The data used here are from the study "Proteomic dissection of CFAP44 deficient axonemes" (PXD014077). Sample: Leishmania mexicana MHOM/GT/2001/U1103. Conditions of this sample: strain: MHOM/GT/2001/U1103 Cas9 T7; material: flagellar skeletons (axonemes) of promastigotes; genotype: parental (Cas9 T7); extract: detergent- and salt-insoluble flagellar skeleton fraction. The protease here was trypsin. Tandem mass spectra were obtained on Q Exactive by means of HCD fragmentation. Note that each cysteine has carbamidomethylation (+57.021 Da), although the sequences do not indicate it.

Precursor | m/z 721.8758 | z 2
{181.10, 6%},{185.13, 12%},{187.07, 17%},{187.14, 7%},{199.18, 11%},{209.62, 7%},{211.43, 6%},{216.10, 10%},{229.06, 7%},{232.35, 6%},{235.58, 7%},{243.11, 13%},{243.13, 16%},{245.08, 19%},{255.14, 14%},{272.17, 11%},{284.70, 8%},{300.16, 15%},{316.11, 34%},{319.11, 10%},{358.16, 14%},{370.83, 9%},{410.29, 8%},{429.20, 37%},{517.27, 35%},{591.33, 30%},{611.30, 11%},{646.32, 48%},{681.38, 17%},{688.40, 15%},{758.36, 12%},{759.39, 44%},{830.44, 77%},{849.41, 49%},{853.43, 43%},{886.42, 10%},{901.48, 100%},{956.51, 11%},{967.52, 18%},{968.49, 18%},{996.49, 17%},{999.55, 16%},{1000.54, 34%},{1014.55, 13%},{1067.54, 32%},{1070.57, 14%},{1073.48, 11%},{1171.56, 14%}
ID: IADELAAIESSAPR
Probability correct: 99%
Mods: none
Theoretical neutral mass: 1441.7413 Da
Intensity explained: 51%
Bonds covered: 9 of 13
Protein match: Uncharacterized protein (LMXM_27_2130, E9AZB9)
Fragment matches: 185.13 [b2], 187.07 [int. AD], 243.13 [int. EL], 245.08 [int. DE], 255.14 [y2-17], 272.17 [y2], 300.16 [b3], 316.11 [int. ADE], 358.16 [int. DEL], 429.20 [b4], 517.27 [y5], 646.32 [y6], 759.39 [y7], 830.44 [y8], 901.48 [y9], 1014.55 [y10]